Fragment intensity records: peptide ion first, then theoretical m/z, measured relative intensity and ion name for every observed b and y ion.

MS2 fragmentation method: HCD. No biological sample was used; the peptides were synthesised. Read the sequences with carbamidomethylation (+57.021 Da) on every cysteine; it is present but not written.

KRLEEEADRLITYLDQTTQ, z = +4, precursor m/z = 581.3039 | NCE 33
147.076	100	y1+
248.124	21	y2+
328.690	1	b5++
393.211	1	b6++
414.226	1	b10+++
451.921	1	b11+++
485.604	4	b12+++
564.294	3	b9++
615.995	8	b15+++
620.836	3	b10++
676.364	2	y11++
677.378	14	b11++
692.364	3	b17+++
727.902	15	b12++
733.878	2	y12++
809.433	39	b13++
865.975	21	b14++
923.489	26	b15++
987.518	11	b16++

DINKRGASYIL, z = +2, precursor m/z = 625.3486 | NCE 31
132.102	14	y1+
229.118	21	b2+
245.186	23	y2+
343.161	3	b3+
378.212	3	b7++
421.728	5	b8++
503.259	49	b9++
511.293	6	y9++
559.801	43	b10++
567.835	7	y10++
627.357	7	b5+
684.379	3	b6+
755.416	15	b7+
779.441	7	y7+
842.448	13	b8+
907.536	7	y8+
1005.511	100	b9+
1021.579	17	y9+
1118.595	16	b10+

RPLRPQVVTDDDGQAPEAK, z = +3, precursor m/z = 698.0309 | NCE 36
147.113	39	y1+
218.150	55	y2+
444.245	74	y4+
473.801	9	b8++
515.282	29	y5+
524.325	12	b9++
581.838	47	b10++
639.352	71	b11++
696.865	93	b12++
700.362	13	y7+
725.376	38	b13++
789.405	100	b14++
815.389	9	y8+
824.924	67	b15++
937.971	21	b17++

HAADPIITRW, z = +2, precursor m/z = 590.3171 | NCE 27
205.097	13	y1+
209.103	61	b2+
280.140	8	b3+
361.198	1	y2+
393.237	2	y6++
395.167	54	b4+
462.246	3	y3+
488.272	10	b9++
492.220	1	b5+
575.330	3	y4+
605.304	3	b6+
688.414	2	y5+
718.388	3	b7+
785.467	100	y6+
900.494	17	y7+
971.531	61	y8+
1042.568	37	y9+

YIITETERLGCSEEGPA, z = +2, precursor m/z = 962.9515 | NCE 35
187.108	100	y2+
244.129	32	y3+
277.155	55	b2+
373.172	3	y4+
390.239	4	b3+
491.286	2	b4+
538.245	2	y10++
1006.520	14	b8+
1075.484	12	y10+
1176.626	2	b10+
1204.526	5	y11+
1305.574	16	y12+
1336.657	2	b11+
1434.617	11	y13+
1535.664	20	y14+
1552.731	5	b13+
1648.748	11	y15+
1681.774	7	b14+
1738.795	5	b15+

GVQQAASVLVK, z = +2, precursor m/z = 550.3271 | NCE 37
147.113	57	y1+
157.097	49	b2+
246.181	52	y2+
285.156	32	b3+
359.265	50	y3+
413.214	4	b4+
458.334	22	y4+
484.251	5	b5+
545.366	55	y5+
616.403	68	y6+
687.440	100	y7+
815.499	37	y8+
943.557	14	y9+

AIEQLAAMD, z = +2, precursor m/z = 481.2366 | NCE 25
134.045	100	y1+
185.128	27	b2+
265.085	93	y2+
314.171	7	b3+
336.122	23	y3+
407.159	5	y4+
442.230	28	b4+
520.244	7	y5+
555.314	26	b5+
626.351	51	b6+
697.388	98	b7+
828.428	9	b8+

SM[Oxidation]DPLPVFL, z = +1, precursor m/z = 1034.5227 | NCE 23
235.075	2	b2+
279.170	5	y2+
350.102	4	b3+
447.154	5	b4+
475.292	100	y4+
560.238	39	b5+
588.376	2	y5+
657.291	4	b6+
685.428	27	y6+
756.360	85	b7+
800.455	13	y7+
903.428	46	b8+

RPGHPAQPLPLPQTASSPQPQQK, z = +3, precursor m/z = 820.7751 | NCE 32
147.113	8	y1+
254.161	5	b2+
275.171	6	y2+
308.669	8	b6++
372.699	100	b7++
421.225	42	b8++
448.242	21	b4+
477.767	71	b9++
500.283	76	y4+
526.293	45	b10++
582.835	28	b11++
616.331	14	b6+
648.831	56	y12++
695.391	8	b13++
725.394	55	y6+
744.390	60	b7+
745.915	7	b14++
753.899	8	y14++
781.434	4	b15++
812.426	25	y7+
899.458	41	y8+
954.527	81	b9+
970.495	33	y9+
1071.543	46	y10+
1164.664	94	b11+
1199.601	4	y11+
1296.654	81	y12+
1409.738	5	y13+
1506.791	22	y14+

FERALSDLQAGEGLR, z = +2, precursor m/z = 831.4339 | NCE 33
175.119	58	y1+
277.118	14	b2+
345.224	35	y3+
433.219	20	b3+
531.289	10	y5+
602.326	18	y6+
693.378	47	y13++
730.384	11	y7+
819.400	100	b7+
843.468	94	y8+
932.484	13	b8+
1045.527	22	y10+
1131.579	13	b10+
1158.611	21	y11+
1229.648	30	y12+
1317.643	24	b12+
1374.665	10	b13+

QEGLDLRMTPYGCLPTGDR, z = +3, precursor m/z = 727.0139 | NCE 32
175.119	24	y1+
258.108	10	b2+
273.138	18	y5++
290.146	1	y2+
315.130	2	b3+
347.167	2	y3+
448.215	11	y4+
545.268	100	y5+
568.264	8	y10++
658.352	18	y6+
762.358	5	y13++
818.383	11	y7+
818.900	54	y14++
875.404	39	y8+
876.414	32	y15++
932.956	5	y16++
961.467	63	y17++
1025.988	8	y18++
1038.467	11	y9+
1044.514	4	b9+
1135.520	21	y10+

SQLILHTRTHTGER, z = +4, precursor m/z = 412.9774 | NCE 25
175.119	6	y1+
216.098	25	b2+
231.619	2	y4++
300.148	1	y5++
329.182	3	b3+
350.672	1	y6++
361.183	3	y3+
365.520	14	y9+++
403.215	29	y10+++
428.723	1	y7++
430.242	1	b11+++
440.909	22	y11+++
442.266	1	b4+
462.231	4	y4+
478.604	100	y12+++
479.247	14	y8++
521.290	3	y13+++
547.776	35	y9++
599.290	1	y5+
604.318	54	y10++
660.860	8	y11++
700.337	1	y6+
717.402	1	y12++

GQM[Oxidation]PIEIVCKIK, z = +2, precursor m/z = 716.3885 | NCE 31
147.113	19	y1+
186.087	44	b2+
260.197	9	y2+
333.123	28	b3+
388.292	5	y3+
548.323	13	y4+
550.331	13	y9++
623.849	31	y10++
647.391	13	y5+
760.475	13	y6+
889.518	21	y7+
1002.602	8	y8+
1099.654	100	y9+
1246.690	10	y10+

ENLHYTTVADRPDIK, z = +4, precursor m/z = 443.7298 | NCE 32
147.113	50	y1+
244.093	2	b2+
260.197	100	y2+
314.692	5	y5++
357.177	1	b3+
372.206	6	y6++
407.725	43	y7++
457.259	20	y8++
472.277	4	y4+
472.581	6	y12+++
494.236	2	b4+
507.783	11	y9++
510.275	1	y13+++
542.602	1	b14+++
548.290	1	y14+++
558.306	6	y10++
628.378	5	y5+
639.838	6	y11++
657.299	2	b5+
708.367	2	y12++
743.405	9	y6+
758.347	1	b6+
813.400	1	b14++
814.442	27	y7+
859.394	1	b7+
913.510	5	y8+
1014.558	3	y9+
1115.605	1	y10+